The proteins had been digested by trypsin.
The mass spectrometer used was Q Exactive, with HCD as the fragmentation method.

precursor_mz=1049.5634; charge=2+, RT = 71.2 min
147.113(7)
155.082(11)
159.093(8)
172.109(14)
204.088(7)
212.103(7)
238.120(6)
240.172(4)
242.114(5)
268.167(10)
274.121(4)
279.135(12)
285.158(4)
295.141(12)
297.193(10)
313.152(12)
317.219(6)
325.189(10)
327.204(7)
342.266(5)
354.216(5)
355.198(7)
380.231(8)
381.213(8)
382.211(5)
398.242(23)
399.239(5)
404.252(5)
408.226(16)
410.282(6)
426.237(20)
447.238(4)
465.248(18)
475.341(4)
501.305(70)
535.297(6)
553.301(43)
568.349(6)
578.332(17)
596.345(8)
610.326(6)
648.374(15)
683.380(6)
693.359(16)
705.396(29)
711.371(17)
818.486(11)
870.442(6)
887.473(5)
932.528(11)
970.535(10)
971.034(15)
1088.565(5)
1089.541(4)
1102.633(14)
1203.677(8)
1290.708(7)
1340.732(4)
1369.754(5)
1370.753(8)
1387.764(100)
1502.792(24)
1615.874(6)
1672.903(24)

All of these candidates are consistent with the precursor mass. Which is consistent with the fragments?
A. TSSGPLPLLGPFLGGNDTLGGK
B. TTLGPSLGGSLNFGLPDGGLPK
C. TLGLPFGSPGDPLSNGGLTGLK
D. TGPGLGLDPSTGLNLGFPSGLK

Candidate D.

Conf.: 99%
Peak identities:
* 147.113 = y1
* 155.082 = int. GP
* 212.103 = int. GPG
* 238.120 = b3-H2O
* 242.114 = int. PSG
* 268.167 = int. PGL
* 285.158 = a4
* 295.141 = b4-H2O
* 313.152 = b4
* 317.219 = y3
* 325.189 = int. GPGL
* 355.198 = int. PSGL
* 398.242 = a5
* 404.252 = y4
* 408.226 = b5-H2O
* 426.237 = b5
* 465.248 = b6-H2O
* 501.305 = y5
* 553.301 = int. PGLGLD
* 568.349 = a7
* 578.332 = b7-H2O
* 596.345 = b7
* 648.374 = y6
* 683.380 = a8
* 693.359 = b8-H2O
* 705.396 = y7
* 711.371 = b8
* 818.486 = y8
* 932.528 = y9
* 970.535 = y20^2
* 971.034 = y20^2 M+1
* 1102.633 = y11
* 1203.677 = y12
* 1290.708 = y13
* 1369.754 = y14-H2O
* 1387.764 = y14
* 1502.792 = y15
* 1615.874 = y16
* 1672.903 = y17